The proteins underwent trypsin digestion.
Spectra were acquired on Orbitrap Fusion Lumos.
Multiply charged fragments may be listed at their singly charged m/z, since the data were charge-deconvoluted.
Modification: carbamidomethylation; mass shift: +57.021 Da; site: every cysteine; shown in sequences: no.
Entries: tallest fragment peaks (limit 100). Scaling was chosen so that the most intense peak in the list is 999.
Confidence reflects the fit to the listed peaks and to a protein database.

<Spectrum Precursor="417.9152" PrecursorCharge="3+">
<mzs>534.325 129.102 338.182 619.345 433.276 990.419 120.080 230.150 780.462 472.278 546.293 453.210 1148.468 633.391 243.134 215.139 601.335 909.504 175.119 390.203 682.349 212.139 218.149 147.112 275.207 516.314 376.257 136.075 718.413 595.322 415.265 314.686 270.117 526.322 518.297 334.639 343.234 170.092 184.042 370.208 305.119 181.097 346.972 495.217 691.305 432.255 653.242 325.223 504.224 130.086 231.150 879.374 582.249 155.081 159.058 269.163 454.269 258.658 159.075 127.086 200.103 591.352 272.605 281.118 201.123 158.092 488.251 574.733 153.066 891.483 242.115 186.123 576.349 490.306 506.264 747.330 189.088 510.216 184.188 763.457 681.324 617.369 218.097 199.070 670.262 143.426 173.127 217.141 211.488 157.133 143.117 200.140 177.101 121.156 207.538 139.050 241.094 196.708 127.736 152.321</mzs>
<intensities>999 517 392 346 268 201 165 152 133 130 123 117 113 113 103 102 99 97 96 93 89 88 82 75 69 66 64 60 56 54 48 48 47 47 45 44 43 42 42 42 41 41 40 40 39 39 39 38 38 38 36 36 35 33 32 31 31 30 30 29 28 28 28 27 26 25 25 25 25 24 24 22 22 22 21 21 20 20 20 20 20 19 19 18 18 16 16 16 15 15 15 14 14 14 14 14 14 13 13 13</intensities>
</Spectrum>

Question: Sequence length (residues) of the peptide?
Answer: 11 residues in total.

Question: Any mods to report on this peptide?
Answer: No, none.

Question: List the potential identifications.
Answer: TKIEFVTGTKK
Reliability: firm

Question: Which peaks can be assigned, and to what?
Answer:
147.11: y1
275.21: y2
376.26: y3
433.28: y4
217.14: y4 2+
534.33: y5
633.39: y6
780.46: y7
909.50: y8
230.15: b2
343.23: b3
472.28: b4
619.35: b5
718.41: b6
129.10: y1-H2O
130.09: y1-NH3
415.27: y4-H2O
516.31: y5-H2O
258.66: y5-H2O 2+
212.14: b2-H2O
325.22: b3-H2O
454.27: b4-H2O
601.34: b5-H2O
591.35: a5
159.08: int TG
173.13: int VT-CO
201.12: int VT
215.14: int IE-CO
243.13: int IE
390.20: int IEF
518.30: int KIEF
120.08: Imm-F
231.15: b2 isotope